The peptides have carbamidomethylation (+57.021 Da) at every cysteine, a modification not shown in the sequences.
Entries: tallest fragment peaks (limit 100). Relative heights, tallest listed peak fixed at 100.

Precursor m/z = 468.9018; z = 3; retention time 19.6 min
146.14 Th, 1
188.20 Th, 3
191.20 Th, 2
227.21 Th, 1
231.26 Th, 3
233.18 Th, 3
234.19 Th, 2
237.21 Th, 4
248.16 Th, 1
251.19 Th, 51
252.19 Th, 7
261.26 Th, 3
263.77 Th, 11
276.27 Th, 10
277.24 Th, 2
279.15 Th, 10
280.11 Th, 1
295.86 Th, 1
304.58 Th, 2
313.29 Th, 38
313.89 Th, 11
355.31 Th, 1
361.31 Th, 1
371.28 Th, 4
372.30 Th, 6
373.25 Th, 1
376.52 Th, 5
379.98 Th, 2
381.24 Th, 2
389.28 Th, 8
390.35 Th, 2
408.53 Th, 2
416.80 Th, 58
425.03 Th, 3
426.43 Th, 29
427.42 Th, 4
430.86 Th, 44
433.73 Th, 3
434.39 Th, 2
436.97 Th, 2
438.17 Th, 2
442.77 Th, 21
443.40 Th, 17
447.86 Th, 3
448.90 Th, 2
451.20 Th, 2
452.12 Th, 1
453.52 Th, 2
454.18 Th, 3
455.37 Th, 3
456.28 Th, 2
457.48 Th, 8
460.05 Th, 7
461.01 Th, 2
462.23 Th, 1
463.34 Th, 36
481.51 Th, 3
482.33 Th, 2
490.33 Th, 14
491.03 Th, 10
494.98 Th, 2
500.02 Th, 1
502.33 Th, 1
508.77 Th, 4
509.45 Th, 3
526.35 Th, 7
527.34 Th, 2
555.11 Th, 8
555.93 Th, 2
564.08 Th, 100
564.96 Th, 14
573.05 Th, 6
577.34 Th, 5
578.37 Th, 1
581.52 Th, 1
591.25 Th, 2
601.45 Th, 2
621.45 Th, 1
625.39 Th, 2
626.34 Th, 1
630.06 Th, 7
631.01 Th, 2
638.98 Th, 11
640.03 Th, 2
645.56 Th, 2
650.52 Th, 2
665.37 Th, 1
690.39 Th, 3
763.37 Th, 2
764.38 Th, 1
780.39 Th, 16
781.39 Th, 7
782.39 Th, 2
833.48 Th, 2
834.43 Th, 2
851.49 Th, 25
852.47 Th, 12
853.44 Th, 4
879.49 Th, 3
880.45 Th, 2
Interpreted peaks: 261.26 [y3 +GGK], 389.28 [y4 +Q], 526.35 [y5 +H], 263.77 [y5(2+)], 625.39 [y6 +V], 313.29 [y6(2+)], 851.49 [y8 +PE], 426.43 [y8(2+)], 490.33 [y9(2+) +K], 564.08 [y10(2+) +F], 645.56 [y11(2+) +Y], 430.86 [y11(3+)], 279.15 [b2 +DY], 780.39 [b6], 879.49 [b7 +V], 508.77 [b8(2+) +H], 601.45 [b10(2+) +QG], 371.28 [y4-H2O], 833.48 [y8-H2O], 251.19 [a2], 463.34 [precursor-H2O(3+)], 390.35 [y4 iso1], 527.34 [y5 iso1], 626.34 [y6 iso1], 781.39 [b6 iso1], 834.43 [y8-H2O iso1], 852.47 [y8 iso1], 880.45 [b7 iso1]
Leading candidate: DYFKPEVHQGGK (high)
Modifications: none
Chemical formula: C64H93N17O19
Calculated monoisotopic mass: 1403.6834 Da
Mass error: +0.1 ppm
Cleavages seen: 9 of 11
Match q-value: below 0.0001
From protein: Valine--tRNA ligase (valS, A0ABT5UJI0)
Location: 22-33
Neutral mass: 1403.684 Da
Stretches of unproven order: P5-E6, G11-K12

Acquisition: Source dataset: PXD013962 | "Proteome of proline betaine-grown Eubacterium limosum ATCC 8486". Sample organism: Eubacterium limosum. The sample: strain: ATCC 8486; material: cells; medium: defined medium with 50 mM proline betaine; treatment: growth substrate proline betaine. Peptides were generated by digestion with trypsin. The instrument used was Orbitrap Fusion. Fragment m/z values are accurate only to about 0.5.